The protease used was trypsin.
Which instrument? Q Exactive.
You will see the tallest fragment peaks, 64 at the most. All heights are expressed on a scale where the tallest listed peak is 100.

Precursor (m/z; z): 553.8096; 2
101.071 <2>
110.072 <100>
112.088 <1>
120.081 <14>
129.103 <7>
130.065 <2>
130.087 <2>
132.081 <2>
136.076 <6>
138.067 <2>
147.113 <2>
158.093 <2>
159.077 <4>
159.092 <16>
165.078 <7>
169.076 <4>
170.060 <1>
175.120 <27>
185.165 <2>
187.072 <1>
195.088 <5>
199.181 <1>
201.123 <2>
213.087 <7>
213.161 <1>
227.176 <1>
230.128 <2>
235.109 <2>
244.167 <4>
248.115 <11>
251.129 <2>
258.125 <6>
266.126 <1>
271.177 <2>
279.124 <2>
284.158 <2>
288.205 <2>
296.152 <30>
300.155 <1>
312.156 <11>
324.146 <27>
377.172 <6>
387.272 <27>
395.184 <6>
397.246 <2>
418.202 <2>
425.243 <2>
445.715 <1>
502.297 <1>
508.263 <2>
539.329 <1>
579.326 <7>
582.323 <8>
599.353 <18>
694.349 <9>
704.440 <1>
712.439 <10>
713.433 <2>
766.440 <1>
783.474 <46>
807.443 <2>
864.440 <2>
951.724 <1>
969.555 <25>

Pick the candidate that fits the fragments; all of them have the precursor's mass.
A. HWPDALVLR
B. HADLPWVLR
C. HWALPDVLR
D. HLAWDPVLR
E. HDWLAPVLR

Selected: C, HWALPDVLR.

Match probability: 99%
Fragment annotation: y1 (175.120); y2 (288.205); y3 (387.272); y4 (502.297); y5 (599.353); y6 (712.439); y7 (783.474); y8 (969.555); b2 (324.146); b3 (395.184); b4 (508.263); y1-NH3 (158.093); y2-NH3 (271.177); y5-NH3 (582.323); y7-NH3 (766.440); b3-H2O (377.172); a2 (296.152); int. VL-CO (185.165); int. PD (213.087); int. VL (213.161); int. WA-CO (230.128); int. WA (258.125); int. PDV (312.156); int. LPDV (425.243); immonium H (110.072); immonium R-NH3 (112.088); immonium W (159.092)